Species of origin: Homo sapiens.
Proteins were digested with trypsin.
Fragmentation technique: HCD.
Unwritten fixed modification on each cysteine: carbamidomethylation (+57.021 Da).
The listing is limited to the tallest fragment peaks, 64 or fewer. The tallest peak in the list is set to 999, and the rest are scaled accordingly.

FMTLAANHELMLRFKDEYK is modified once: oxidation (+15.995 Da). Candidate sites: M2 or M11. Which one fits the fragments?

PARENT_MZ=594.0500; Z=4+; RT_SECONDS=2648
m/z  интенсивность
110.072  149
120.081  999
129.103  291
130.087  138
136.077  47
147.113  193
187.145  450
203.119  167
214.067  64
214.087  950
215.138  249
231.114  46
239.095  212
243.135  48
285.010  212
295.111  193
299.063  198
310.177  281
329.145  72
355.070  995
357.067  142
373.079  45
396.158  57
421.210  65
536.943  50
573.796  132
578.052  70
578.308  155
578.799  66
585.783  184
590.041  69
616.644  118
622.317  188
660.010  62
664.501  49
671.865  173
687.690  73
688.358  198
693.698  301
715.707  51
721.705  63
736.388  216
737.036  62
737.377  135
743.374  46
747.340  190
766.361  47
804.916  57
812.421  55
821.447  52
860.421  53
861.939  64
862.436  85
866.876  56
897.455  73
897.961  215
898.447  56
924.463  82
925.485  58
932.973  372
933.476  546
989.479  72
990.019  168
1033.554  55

y(17)+++ at 693.698, y(11)++ at 736.388 and y(15)++ at 932.973: consistent with M2, not with M11. Modification site M2, peptide FM[+15.9949]TLAANHELMLRFKDEYK.

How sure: 0.99
What each peak is: 120.081 is imm(F), 933.476 is y(15)++ M+1, 932.973 is y(15)++, 693.698 is y(17)+++, 129.103 is y(1)-H2O, 310.177 is y(2), 736.388 is y(11)++, 295.111 is b(2), 147.113 is y(1), 747.340 is b(7)-H2O, 622.317 is y(15)+++, 671.865 is y(10)++, 578.308 is prec-CH4SO++++ M+1, 110.072 is imm(H), 130.087 is y(1)-NH3, 862.436 is y(13)++ M+1, 924.463 is y(15)-NH3++, 897.455 is y(14)++, 578.052 is prec-CH4SO++++, 421.210 is y(3)-H2O, 861.939 is y(13)++, 660.010 is y(16)+++, 804.916 is y(12)++, 396.158 is b(3), 536.943 is y(12)+++, 136.077 is imm(Y), 231.114 is b(2)-CH4SO